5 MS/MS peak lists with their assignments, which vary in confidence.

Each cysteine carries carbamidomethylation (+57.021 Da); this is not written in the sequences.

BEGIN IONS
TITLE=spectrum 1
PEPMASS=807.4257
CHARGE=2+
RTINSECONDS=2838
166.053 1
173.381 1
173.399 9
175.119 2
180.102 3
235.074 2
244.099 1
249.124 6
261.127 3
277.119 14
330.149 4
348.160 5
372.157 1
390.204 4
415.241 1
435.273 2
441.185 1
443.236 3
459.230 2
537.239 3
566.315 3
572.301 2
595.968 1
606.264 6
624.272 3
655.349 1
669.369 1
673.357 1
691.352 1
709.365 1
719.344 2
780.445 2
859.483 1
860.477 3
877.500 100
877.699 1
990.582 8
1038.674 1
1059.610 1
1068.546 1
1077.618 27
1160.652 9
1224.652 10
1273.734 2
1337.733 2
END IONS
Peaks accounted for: 175.119 y1, 235.074 int. M[Oxidation]S, 249.124 a2, 261.127 int. IM[Oxidation], 277.119 b2, 330.149 int. IM[Oxidation]S-H2O, 348.160 int. IM[Oxidation]S, 390.204 b3, 435.273 y3, 443.236 int. PTLM, 537.239 b4, 566.315 y4, 606.264 b5-H2O, 624.272 b5, 669.369 y11++, 673.357 b6-CH4SO, 719.344 b6-H2O, 780.445 y6, 859.483 y7-H2O, 860.477 y7-NH3, 877.500 y7, 990.582 y8, 1059.610 y9-H2O, 1077.618 y9, 1160.652 y10-CH4SO, 1224.652 y10, 1273.734 y11-CH4SO, 1337.733 y11
ID: FEIM[Oxidation]SIPTLMLFR
Certainty: very high
Also possible: none found
Modified residues: oxidation on M4
Elemental formula: C75H120N16O19S2
Bond coverage: 9 of 12

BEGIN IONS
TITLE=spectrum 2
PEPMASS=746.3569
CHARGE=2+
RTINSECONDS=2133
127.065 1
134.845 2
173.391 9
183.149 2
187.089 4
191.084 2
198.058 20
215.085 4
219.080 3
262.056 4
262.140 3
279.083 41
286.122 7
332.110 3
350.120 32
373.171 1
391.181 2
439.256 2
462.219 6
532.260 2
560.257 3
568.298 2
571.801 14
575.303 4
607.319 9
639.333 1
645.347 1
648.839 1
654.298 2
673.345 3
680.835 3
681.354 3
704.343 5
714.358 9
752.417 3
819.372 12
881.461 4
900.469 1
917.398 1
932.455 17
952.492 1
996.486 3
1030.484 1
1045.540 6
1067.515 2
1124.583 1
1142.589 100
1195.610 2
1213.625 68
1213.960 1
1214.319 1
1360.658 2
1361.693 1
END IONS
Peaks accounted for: 191.084 int. M[Oxidation]A-CO, 215.085 b2-CH4SO, 219.080 int. M[Oxidation]A, 262.140 y2, 279.083 b2, 286.122 b3-CH4SO, 332.110 b3-H2O, 350.120 b3, 373.171 y3-H2O, 391.181 y3, 439.256 int. PILD, 462.219 y4, 532.260 a5, 560.257 b5, 568.298 int. PILDE, 571.801 y10++, 575.303 y5, 607.319 y11++, 645.347 a6, 648.839 y12-CH4SO++, 673.345 b6, 680.835 y12++, 704.343 y6, 714.358 parent-CH4SO++, 819.372 y7, 932.455 y8, 1030.484 b9, 1045.540 y9, 1124.583 y10-H2O, 1142.589 y10, 1195.610 y11-H2O, 1213.625 y11, 1360.658 y12
ID: MM[Oxidation]APILDEIAEDK
Certainty: very high
Also possible: none found
Modified residues: oxidation on M2
Elemental formula: C63H106N14O23S2
Bond coverage: 11 of 12

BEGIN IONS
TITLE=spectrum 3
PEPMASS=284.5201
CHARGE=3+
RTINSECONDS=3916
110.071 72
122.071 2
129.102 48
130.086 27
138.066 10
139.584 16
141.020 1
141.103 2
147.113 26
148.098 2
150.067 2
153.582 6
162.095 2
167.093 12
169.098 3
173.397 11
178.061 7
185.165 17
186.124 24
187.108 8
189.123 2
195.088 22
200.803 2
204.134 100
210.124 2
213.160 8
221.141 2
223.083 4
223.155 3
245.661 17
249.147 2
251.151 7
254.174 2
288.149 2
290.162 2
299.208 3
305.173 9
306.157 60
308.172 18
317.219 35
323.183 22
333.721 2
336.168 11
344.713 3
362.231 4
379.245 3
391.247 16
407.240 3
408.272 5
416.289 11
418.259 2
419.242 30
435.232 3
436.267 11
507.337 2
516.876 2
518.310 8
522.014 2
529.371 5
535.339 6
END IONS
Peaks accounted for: 110.071 H immonium, 129.102 y1-H2O, 130.086 y1-NH3, 147.113 y1, 153.582 b3-NH3++, 162.095 b3++, 167.093 int. GH-CO, 169.098 b2-NH3, 185.165 int. LV-CO, 186.124 b2, 187.108 y2-NH3, 195.088 int. GH, 204.134 y2, 210.124 b4-NH3++, 213.160 int. LV, 223.155 int. HL-CO, 251.151 int. HL, 299.208 y3-H2O, 305.173 b3-H2O, 306.157 b3-NH3, 308.172 int. GHL, 317.219 y3, 323.183 b3, 333.721 y6++, 344.713 b7-NH3++, 362.231 y7++, 407.240 int. GHLV, 408.272 a4, 416.289 y4, 418.259 b4-H2O, 419.242 b4-NH3, 436.267 b4, 507.337 a5, 518.310 b5-NH3, 529.371 y5, 535.339 b5
ID: KGHLVIGK
Certainty: very high
Also possible: none found
Modified residues: none
Elemental formula: C39H70N12O9
Bond coverage: 7 of 7

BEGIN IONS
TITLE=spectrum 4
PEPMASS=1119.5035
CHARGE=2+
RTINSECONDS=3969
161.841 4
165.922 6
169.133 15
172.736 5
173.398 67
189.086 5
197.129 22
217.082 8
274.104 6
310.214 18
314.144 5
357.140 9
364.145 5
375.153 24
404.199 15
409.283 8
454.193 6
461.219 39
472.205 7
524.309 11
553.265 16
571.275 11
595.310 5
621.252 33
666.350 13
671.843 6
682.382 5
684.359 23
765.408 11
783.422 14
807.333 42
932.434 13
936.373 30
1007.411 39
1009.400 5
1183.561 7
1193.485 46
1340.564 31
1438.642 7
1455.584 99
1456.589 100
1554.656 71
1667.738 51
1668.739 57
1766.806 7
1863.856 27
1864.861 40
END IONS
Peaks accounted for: 169.133 int. PV-CO, 189.086 int. DT-CO, 197.129 int. PV, 217.082 int. DT, 274.104 b3, 310.214 int. PVL, 357.140 b4-H2O, 375.153 b4, 404.199 y3, 409.283 int. PVLV, 454.193 b5-H2O, 461.219 y4, 472.205 b5, 524.309 int. PVLVD, 553.265 b6-H2O, 571.275 b6, 621.252 y5, 666.350 b7-H2O, 684.359 b7, 783.422 b8, 807.333 y6, 932.434 y15++, 936.373 y7, 1007.411 y8, 1193.485 y9, 1340.564 y10, 1455.584 y11, 1456.589 y11 iso1, 1554.656 y12, 1667.738 y13, 1668.739 y13 iso1, 1766.806 y14, 1863.856 y15, 1864.861 y15 iso1
ID: ASDTPVLVDFWAEWCGPCK
Certainty: very high
Also possible: none found
Modified residues: only the fixed ones
Elemental formula: C101H144N24O30S2
Bond coverage: 14 of 18

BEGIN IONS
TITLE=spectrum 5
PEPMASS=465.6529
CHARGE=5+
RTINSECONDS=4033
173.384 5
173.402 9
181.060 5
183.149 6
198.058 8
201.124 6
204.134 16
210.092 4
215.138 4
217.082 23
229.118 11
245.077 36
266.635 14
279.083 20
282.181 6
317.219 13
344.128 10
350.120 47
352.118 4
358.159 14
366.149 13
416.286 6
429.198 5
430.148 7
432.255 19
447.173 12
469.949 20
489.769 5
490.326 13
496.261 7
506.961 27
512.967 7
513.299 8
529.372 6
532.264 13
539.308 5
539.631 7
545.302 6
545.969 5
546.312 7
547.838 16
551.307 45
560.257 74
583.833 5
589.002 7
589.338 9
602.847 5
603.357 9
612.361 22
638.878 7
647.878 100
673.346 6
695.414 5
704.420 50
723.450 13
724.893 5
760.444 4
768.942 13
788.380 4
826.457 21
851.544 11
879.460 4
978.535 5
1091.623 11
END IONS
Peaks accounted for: 201.124 int. LD-CO, 204.134 y2, 217.082 int. DE-CO, 229.118 int. LD, 245.077 int. DE, 279.083 b2, 282.181 int. API, 317.219 y3, 350.120 b3, 358.159 int. LDE, 416.286 y4, 429.198 int. DEIA, 432.255 y12+++, 447.173 b4, 469.949 y13+++, 490.326 y9++, 496.261 b5-CH4SO, 512.967 y14+++, 513.299 y14+++ iso1, 529.372 y5, 532.264 a5, 547.838 y10++, 551.307 y15+++, 560.257 b5, 589.002 y16+++, 589.338 y16+++ iso1, 603.357 y11-H2O++, 612.361 y11++, 638.878 y12-H2O++, 647.878 y12++, 673.346 b6, 695.414 y13-H2O++, 704.420 y13++, 723.450 y7, 768.942 y14++, 826.457 y15++, 851.544 y8
ID: M[Oxidation]MAPILDEIAEDKKGHLVIGK
Certainty: moderate
Also possible: MM[Oxidation]APILDEIAEDKKGHLVIGK (very low)
The fragments leave the site open.

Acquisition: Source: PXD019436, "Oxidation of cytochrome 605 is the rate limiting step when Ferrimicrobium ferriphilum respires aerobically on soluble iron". Sample source (organism): Ferrimicrobium acidiphilum DSM 19497. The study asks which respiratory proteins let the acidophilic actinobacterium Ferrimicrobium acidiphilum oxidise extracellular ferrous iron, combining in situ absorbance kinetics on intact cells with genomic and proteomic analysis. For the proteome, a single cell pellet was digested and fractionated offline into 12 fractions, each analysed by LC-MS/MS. Digestion was done with trypsin. Acquired on Orbitrap Fusion with HCD.